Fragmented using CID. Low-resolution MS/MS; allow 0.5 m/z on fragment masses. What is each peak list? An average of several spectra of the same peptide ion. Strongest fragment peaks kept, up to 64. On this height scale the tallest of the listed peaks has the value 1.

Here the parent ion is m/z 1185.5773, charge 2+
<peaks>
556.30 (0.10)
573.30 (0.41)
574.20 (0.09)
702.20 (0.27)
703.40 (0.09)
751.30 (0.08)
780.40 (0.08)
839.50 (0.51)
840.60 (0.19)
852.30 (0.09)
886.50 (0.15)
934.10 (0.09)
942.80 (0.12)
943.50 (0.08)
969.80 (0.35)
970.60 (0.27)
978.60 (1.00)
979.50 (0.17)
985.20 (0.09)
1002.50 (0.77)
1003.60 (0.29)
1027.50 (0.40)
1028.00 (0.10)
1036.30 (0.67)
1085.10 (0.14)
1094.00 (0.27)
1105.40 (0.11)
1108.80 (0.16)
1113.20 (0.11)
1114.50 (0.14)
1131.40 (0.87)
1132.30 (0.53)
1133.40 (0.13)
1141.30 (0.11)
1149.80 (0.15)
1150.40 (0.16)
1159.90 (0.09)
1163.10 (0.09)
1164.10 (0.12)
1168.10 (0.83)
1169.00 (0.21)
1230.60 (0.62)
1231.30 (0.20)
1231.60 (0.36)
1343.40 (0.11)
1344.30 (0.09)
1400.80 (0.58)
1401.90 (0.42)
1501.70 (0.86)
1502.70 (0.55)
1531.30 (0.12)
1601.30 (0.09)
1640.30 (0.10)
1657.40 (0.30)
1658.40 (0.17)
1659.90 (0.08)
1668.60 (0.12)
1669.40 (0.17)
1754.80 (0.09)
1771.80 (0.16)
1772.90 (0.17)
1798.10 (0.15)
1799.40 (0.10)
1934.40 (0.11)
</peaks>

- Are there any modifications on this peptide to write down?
  Negative.

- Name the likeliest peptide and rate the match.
  LADDALNGVTGLVEYHEHFNR [0.99]

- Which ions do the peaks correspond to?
    556.30 y4-NH3
  573.30 y4
  574.20 y4+i
  702.20 y5
  751.30 y12(2+)
  839.50 y6
  840.60 y6+i
  852.30 b9-NH3
  886.50 y15(2+)
  978.60 y17(2+)
  1002.50 y7
  1003.60 y7+i
  1027.50 b11
  1036.30 y18(2+)
  1114.50 y8-NH3
  1131.40 y8
  1132.30 y8+i
  1230.60 y9
  1400.80 y11
  1401.90 y11+i
  1501.70 y12
  1502.70 y12+i
  1754.80 y15-NH3
  1771.80 y15
  1772.90 y15+i
  1798.10 b17

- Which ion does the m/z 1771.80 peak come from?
  The ion y15 gives the peak at m/z 1771.80; it corresponds to the last 15 residues (NGVTGLVEYHEHFNR), charge 1+.

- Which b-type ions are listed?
  b11 and b17.

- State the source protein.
  Uncharacterized N-acetyltransferase YhbS (yhbS, P63417), residues 146 to 166.